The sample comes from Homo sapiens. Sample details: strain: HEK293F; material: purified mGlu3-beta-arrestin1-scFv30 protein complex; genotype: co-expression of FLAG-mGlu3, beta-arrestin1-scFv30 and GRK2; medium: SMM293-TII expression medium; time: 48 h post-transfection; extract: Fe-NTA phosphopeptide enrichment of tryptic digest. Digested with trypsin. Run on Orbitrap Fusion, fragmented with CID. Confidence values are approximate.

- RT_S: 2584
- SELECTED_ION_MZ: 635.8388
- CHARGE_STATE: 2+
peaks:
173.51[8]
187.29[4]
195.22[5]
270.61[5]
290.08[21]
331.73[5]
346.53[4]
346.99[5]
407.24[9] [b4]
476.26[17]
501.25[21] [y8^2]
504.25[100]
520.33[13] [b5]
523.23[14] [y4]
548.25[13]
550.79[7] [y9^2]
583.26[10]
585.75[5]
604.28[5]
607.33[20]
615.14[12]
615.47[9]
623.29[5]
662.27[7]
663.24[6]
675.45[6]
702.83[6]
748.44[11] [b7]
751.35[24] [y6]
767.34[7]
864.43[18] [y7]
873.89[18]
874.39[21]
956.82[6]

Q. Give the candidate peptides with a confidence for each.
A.
1) LGVHILDTC[Carbamidomethyl]SR, 0.99

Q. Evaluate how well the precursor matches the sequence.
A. Referenced to the computed m/z of 635.8323, the error is +10.3 ppm.